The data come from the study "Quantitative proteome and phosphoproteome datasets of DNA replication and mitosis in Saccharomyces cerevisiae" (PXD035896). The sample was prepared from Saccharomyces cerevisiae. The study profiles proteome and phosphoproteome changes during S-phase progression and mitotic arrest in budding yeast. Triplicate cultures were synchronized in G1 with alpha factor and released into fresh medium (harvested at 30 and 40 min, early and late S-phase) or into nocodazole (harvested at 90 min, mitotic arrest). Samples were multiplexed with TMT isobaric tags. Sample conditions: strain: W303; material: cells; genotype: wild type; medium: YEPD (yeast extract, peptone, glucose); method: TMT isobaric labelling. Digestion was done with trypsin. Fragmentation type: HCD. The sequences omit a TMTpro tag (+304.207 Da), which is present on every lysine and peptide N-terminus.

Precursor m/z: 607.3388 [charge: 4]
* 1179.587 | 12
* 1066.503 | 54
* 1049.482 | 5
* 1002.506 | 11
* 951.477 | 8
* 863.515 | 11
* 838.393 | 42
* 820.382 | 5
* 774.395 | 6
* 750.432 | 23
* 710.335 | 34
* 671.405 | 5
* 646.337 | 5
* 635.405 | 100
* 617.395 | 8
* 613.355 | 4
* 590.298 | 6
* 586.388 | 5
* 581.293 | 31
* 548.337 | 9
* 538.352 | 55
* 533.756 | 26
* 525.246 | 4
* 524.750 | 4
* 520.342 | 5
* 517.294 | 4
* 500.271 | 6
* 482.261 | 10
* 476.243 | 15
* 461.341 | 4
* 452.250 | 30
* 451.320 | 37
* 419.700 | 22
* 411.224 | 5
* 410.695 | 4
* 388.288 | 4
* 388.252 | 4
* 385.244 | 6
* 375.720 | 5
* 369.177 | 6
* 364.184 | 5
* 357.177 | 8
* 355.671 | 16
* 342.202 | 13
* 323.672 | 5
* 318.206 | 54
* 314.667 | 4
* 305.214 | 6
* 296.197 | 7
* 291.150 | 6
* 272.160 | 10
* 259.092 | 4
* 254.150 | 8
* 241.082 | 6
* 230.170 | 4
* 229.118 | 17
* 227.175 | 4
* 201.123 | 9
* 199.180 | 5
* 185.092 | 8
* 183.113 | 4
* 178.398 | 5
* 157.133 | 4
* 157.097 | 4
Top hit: M(ox)EEQLDLLSAILDPSK [secure, 99%]
Precursor error: -0.4 ppm; Cleavages seen: 12 of 15; From protein: Mediator of RNA polymerase II transcription subunit 11 (MED11, Q99278); Protein positions: 98-113; Protein's organism: Saccharomyces cerevisiae; Stretches of unproven order: L8-I11
Fragment matches:
y3	635.405
y2	538.352
y3 2+	318.206
b6	1066.503
b4	838.393
y1	451.320
b3	710.335
b2	581.293
b1	452.250
y4	750.432
LD internal	229.118
LDL internal	342.202
b7	1179.587
y5	863.515
b6-CH4SO	1002.506
LSA internal	272.160
LS internal	201.123
QLD internal	357.177
LSA-H2O internal	254.150
b5	951.477
PS internal	185.092
y3-H2O	617.395
LLSA internal	385.244
cleaved tag	305.214
EE-H2O internal	241.082
b4-CH4SO	774.395
b3-CH4SO	646.337
y4 2+	375.720
y2-H2O	520.342
b6-NH3	1049.482
b4-H2O	820.382
LL-CO internal	199.180
LL internal	227.175
b2-CH4SO	517.294
PS-CO internal	157.097
LS-H2O internal	183.113
EE internal	259.092